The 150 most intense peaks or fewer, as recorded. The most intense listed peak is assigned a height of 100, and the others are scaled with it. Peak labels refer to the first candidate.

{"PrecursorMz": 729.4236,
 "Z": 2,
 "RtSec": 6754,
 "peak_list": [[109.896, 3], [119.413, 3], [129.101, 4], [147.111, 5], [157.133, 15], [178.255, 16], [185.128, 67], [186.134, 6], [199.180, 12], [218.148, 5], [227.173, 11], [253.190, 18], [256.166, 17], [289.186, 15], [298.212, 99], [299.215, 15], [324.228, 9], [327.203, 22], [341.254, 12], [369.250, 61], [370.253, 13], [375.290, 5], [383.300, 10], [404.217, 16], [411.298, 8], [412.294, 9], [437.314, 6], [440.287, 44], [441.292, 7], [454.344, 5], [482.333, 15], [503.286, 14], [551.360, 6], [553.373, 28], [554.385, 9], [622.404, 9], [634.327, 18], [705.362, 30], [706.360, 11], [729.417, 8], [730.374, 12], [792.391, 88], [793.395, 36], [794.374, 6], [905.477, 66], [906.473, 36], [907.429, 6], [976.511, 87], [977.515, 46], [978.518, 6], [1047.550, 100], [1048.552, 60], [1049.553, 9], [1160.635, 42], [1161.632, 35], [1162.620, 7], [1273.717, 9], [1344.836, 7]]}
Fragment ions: 147.111 y1, 218.148 y2, 289.186 y3, 404.217 y4, 503.286 y5, 634.327 y6, 705.362 y7, 792.391 y8, 905.477 y9, 976.511 y10, 1047.550 y11, 1160.635 y12, 1273.717 y13, 185.128 b2, 298.212 b3, 411.298 b4, 482.333 b5, 553.373 b6, 129.101 y1-H2O, 157.133 a2, 383.300 a4, 199.180 internal-IL-CO, 227.173 internal-IL, 256.166 internal-LAA, 369.250 internal-AILA, 299.215 b3 13C, 370.253 internal-AILA 13C, 706.360 y7 13C, 793.395 y8 13C, 906.473 y9 13C, 977.515 y10 13C, 978.518 y10 13C2, 1048.552 y11 13C, 1049.553 y11 13C2, 1161.632 y12 13C
Rank 1: IAILAAISAMVDAAK [confident, 99%]
Formula: C65H116N16O19S | Intensity explained: 83% | Backbone bonds with an ion: 13 of 14 | Stretches of unproven order: I1-A2

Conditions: Sample details: organism: Saccharomyces cerevisiae. Peptides were produced with trypsin as the protease. Frag. method: HCD.